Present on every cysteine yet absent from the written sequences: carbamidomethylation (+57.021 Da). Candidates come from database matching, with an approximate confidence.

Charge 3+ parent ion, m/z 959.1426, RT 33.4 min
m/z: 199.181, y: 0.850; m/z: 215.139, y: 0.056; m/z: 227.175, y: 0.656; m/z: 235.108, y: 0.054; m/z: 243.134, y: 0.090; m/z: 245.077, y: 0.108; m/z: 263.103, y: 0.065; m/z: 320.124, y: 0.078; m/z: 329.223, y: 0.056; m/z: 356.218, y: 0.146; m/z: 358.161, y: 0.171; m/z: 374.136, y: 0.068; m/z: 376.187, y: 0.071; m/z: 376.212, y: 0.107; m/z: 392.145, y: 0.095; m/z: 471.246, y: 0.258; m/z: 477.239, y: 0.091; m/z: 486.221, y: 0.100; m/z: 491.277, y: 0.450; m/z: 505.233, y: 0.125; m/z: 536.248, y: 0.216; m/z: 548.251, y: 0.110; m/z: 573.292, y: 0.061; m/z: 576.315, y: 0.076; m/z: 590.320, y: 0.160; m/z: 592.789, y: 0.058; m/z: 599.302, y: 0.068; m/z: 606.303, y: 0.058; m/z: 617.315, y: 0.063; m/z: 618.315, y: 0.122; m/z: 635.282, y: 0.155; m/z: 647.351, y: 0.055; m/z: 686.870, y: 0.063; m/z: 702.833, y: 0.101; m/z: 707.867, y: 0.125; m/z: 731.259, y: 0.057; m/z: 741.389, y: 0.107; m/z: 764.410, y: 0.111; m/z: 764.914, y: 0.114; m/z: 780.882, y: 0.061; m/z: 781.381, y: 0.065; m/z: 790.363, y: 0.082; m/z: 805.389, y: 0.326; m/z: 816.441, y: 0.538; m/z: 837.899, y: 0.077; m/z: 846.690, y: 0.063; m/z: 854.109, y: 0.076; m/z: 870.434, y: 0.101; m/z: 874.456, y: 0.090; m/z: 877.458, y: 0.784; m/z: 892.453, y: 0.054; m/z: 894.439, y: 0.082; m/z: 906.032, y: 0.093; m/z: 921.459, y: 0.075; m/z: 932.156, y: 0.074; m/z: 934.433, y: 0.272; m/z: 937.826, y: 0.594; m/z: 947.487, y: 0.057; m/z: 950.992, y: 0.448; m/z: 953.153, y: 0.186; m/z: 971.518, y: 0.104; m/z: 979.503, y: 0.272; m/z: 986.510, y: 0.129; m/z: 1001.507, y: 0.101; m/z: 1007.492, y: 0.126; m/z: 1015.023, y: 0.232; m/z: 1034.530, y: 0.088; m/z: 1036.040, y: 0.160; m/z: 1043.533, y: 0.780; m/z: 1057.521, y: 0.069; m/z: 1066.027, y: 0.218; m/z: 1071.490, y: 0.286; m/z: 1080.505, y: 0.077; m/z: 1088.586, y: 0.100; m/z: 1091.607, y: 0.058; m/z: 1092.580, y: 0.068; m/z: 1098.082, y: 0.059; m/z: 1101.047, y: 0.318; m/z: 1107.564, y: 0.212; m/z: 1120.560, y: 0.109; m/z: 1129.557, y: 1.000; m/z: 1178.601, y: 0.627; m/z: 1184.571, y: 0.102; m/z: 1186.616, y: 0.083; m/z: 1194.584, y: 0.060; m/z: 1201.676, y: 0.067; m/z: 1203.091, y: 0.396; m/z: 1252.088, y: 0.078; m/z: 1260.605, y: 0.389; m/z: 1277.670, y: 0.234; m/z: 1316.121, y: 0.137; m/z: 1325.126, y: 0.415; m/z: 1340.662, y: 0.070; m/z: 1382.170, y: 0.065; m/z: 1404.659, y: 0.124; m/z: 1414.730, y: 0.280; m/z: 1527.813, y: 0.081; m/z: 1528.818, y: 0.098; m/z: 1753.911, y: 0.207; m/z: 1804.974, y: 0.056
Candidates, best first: {"LLEDFGDGGAFPEIHVAQYPLDMGRK": "firm, 99%"}
Modifications: none | Formula: C130H195N33O39S | Theoretical neutral mass: 2874.4011 Da | Precursor error: +1.7 ppm | Backbone bonds with an ion: 19 of 25 | Neutral mass: 2874.406 Da
Assigned peaks:
a2+	199.181
internal-LE-CO	215.139
b2+	227.175
internal-DF-CO	235.108
internal-LE	243.134
internal-ED	245.077
internal-DF	263.103
internal-DFG	320.124
b3+	356.218
internal-LED	358.161
internal-EDF-H2O	374.136
internal-EDF	392.145
b4+	471.246
y4+	491.277
internal-LEDF	505.233
internal-PEIHV	576.315
a5+	590.320
y5+	606.303
b5+	618.315
internal-PEIHVA	647.351
y12++	707.867
y13++	764.410
y13++ M+1	764.914
b7+	790.363
y7+	816.441
y15++	877.458
y16++	950.992
y8+	979.503
y17++	986.510
y18++	1015.023
y19-H2O++	1034.530
y19++	1043.533
y20++	1101.047
y9+	1107.564
y21-H2O++	1120.560
y21++	1129.557
y10+	1178.601
b22-NH3++	1184.571
y22-NH3++	1194.584
y22++	1203.091
y23-NH3++	1252.088
y23++	1260.605
y11+	1277.670
y24-H2O++	1316.121
y24++	1325.126
y12+	1414.730
y13+	1527.813
y13+ M+1	1528.818
y15+	1753.911

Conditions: The sample was sourced from Homo sapiens. Sample conditions: strain: HEK293T; material: cells; treatment: control immunoprecipitation. Cleavage enzyme: trypsin. MS2 fragmentation method: HCD.